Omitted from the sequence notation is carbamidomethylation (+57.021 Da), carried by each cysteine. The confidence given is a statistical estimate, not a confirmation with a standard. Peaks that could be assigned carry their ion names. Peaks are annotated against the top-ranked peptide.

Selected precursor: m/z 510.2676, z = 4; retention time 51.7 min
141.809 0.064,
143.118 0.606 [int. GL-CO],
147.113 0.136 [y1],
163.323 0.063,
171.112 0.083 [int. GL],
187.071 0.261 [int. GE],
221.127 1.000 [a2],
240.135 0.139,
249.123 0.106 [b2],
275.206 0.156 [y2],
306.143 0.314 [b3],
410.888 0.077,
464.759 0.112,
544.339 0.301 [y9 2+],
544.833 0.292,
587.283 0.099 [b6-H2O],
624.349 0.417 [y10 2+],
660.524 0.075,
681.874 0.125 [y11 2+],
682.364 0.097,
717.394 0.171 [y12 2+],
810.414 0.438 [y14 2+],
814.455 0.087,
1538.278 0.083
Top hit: TFGLGEADCGLRPLFEKK, near certain, 99%
Formula: C91H144N24O27S
Precursor mass error: +2.9 ppm
Matched intensity: 79%
Bonds covered: 9 of 17
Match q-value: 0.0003
Species: Rattus norvegicus
Measured neutral mass: 2037.041 Da
Order not shown by the fragments: T1-F2, G5-E6, G10-E16

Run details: Taxon: Rattus norvegicus. Recorded for this sample: treatment: vehicle (DMSO); dose: 0 µM (1% DMSO); time: 24 h. Digestion: trypsin. Instrument of acquisition: Q Exactive.